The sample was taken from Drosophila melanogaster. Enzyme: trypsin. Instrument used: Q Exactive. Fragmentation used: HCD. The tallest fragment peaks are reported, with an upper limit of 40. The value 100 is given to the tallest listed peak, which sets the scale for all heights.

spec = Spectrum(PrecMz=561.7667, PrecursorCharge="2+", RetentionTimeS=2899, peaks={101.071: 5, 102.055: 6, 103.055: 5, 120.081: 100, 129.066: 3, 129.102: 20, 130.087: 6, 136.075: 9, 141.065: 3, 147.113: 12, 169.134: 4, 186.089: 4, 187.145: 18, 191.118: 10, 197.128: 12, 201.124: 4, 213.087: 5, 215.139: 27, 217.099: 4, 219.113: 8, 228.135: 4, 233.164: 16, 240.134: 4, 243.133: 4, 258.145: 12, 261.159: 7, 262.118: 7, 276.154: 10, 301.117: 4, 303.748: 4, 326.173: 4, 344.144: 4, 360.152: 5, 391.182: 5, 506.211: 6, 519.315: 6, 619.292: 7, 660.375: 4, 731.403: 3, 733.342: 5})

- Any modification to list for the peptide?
  No modification to report.

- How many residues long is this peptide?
  A total of 9 residues.

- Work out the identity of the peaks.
  102.055: a1 | 120.081: imm. F | 129.102: y1-H2O | 130.087: y1-NH3 | 147.113: y1 | 215.139: a2 | 228.135: internal-NL | 233.164: internal-LF-CO | 243.133: b2 | 258.145: y2-H2O | 261.159: internal-LF | 262.118: internal-FN | 276.154: y2 | 344.144: internal-LDD | 391.182: y3 | 506.211: y4 | 619.292: y5 | 733.342: y6

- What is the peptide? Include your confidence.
  ELFNLDDEK (confident)

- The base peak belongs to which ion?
  The peak at m/z 120.081 is assigned to imm. F, which represents the immonium ion of phenylalanine.

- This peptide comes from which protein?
  Serine hydroxymethyltransferase (Shmt, Q9W457), residues 157 to 165.

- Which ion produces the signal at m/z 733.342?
  You are looking at y6 at m/z 733.342, which corresponds to the last 6 residues (NLDDEK), charge 1+.